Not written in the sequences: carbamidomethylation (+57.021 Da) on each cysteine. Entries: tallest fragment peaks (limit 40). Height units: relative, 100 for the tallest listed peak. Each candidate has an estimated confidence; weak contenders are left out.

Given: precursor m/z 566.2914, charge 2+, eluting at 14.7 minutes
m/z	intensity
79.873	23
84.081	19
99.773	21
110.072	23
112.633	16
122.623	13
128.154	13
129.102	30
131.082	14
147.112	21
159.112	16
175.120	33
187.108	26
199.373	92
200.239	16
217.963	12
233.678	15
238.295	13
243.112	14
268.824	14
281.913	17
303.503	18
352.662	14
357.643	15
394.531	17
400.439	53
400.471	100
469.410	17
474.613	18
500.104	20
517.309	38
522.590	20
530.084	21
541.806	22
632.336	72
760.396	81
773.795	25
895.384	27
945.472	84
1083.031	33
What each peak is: immonium K-NH3 at 84.081 | a2 at 159.112 | y1 at 175.120 | b2 at 187.108 | y4 at 517.309 | y5 at 632.336 | y6 at 760.396 | y8 at 945.472
Candidate peptides:
  VSANQDVKDR (99%)
Molecular formula: C45H78N16O18
Precursor mass error: +0.2 ppm
Matched intensity: 32%
Cleavages seen: 5 of 9
Protein: Tr-type G domain-containing protein (A0A5K4F8X9)
Protein positions: 614-623
Neutral mass: 1130.568 Da
Residues the ladder does not order: V1-S2, A3-N4, V7-D9

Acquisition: The sample is from Schistosoma mansoni. Sample conditions: material: esophageal fragment; time: adult, 45 days after mouse infection. The proteins had been digested by trypsin.